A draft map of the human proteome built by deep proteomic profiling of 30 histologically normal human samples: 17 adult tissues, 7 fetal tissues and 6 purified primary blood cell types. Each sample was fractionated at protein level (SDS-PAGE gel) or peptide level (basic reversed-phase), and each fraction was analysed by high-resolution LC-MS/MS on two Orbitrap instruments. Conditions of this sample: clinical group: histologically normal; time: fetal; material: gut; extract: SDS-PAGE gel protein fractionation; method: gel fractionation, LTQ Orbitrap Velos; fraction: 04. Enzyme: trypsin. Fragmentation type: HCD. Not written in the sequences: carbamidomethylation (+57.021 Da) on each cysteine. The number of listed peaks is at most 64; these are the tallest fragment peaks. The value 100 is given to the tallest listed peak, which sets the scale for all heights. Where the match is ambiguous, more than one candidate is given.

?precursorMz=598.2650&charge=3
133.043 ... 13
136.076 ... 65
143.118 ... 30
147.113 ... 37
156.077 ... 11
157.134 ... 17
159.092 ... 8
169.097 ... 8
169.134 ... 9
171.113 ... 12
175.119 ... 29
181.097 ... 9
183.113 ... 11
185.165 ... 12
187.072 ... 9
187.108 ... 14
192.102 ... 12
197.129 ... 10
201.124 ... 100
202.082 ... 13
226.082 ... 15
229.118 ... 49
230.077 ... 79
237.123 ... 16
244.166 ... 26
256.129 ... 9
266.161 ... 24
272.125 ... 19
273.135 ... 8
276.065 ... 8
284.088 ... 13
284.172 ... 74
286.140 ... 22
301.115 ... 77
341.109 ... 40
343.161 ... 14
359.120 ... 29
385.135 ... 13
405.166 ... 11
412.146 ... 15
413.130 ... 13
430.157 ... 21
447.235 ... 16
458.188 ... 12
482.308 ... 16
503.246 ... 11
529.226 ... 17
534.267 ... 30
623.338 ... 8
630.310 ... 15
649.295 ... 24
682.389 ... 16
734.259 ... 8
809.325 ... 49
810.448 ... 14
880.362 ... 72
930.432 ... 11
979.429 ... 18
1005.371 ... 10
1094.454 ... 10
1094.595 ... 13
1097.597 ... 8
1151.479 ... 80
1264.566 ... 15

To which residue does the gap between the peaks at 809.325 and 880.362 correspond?
The gap equals 71.037 and corresponds to alanine (A), which has a residue mass of 71.037.

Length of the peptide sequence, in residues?
The peptide has 16 residues.

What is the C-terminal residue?
The residue is lysine (K).

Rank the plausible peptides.
VENDAIGDVACDSYHK
Match confidence: confident

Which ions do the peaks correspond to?
immonium C(cam)	133.043
immonium Y	136.076
internal IG-CO	143.118
y1	147.113
internal IG	171.113
internal DA	187.072
a2	201.124
internal ND-CO	202.082
b2	229.118
internal ND	230.077
y2-H2O	266.161
internal GDV	272.125
internal CD	276.065
y2	284.172
internal IGD	286.140
internal NDA	301.115
internal END-H2O	341.109
b3	343.161
internal END	359.120
y6^2	405.166
internal ENDA	430.157
y3	447.235
b4	458.188
b5	529.226
y4	534.267
y5	649.295
y6	809.325
y7	880.362
y8	979.429
y9	1094.454
y10	1151.479
y11	1264.566

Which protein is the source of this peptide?
Lactase/phlorizin hydrolase (LCT, P09848), residues 1416 to 1431.

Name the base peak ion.
The ion a2 gives the peak at m/z 201.124; it corresponds to the first 2 residues (VE), charge 1+, minus CO.

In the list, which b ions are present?
b2, b3, b4 and b5.

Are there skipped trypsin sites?
None.